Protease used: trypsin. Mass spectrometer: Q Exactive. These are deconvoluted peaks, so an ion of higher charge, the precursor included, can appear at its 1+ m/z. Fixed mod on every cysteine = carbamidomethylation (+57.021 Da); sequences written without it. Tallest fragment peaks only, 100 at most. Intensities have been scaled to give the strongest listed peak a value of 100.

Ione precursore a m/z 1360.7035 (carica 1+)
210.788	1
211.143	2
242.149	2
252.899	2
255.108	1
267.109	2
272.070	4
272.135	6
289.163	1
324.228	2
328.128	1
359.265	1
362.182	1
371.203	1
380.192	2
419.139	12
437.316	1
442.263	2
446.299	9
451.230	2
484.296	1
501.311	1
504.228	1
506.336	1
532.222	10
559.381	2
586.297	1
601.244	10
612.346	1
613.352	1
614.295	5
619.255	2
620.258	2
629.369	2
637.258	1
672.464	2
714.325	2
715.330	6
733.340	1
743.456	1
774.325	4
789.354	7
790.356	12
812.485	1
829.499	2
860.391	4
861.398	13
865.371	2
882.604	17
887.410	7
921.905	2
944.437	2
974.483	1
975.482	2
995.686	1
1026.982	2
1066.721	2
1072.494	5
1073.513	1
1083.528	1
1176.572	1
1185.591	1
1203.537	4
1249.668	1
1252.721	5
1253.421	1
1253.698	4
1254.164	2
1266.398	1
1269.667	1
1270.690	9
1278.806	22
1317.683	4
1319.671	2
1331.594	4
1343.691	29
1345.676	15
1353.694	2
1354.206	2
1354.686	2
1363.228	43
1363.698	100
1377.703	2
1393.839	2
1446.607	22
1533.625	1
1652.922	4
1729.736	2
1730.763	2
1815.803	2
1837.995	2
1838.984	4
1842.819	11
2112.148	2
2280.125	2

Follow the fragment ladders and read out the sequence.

Precursor m/z 1360.7035 at 1+ works out to 1359.696 Da neutral mass.

y series read C-terminus first; origin at water plus a proton (19.018):
y2 289.163: +270.145 = possibly N + R
y4 501.311: +212.148 = possibly L/I + V
y 629.369: +128.058 = possibly Q, or A + G
y 829.499: +200.130 = possibly L/I + S, or T + V
y 1249.668: +420.169 = a stretch that the mass alone does not identify
Remaining mass between the last y ion and MH+: 111.04 = a stretch that the mass alone does not identify

For the b series, read from the N-terminus and start from a proton (1.007):
b 272.070: +271.063 = a stretch that the mass alone does not identify
b 419.139: +147.069 = F
b 532.222: +113.083 = L/I
b 619.255: +87.033 = S
b 789.354: +170.099 = possibly A + V, or G + L/I
b 860.391: +71.037 = A

The complement of y 1249.668 lies 160.03 from b 272.070: C(+57.02)
The complement of y 629.369 lies 113.09 from b 619.255: L/I
The complement of y 629.369 lies 57.01 from b 789.354: G

That gives [gap 111.04]CFLSLGA[gap 212.148][gap 270.145]; these steps do not settle the rest. Each L may be isoleucine.

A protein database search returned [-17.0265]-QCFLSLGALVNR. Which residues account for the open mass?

[-17.0265]-Q weighs 111.032, for the gap of 111.04.
LV weighs 212.152, for the gap of 212.148.
NR weighs 270.144, for the gap of 270.145.
Calculated mass 1359.697 Da; observed 1359.696 Da.

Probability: 99%
Annotated peaks: 289.163 y2, 501.311 y4, 629.369 y6, 829.499 y8, 1249.668 y11, 272.070 b2, 419.139 b3, 532.222 b4, 619.255 b5, 789.354 b7, 860.391 b8, 612.346 y6-NH3, 714.325 b6-H2O, 504.228 a4, 1343.691 p-NH3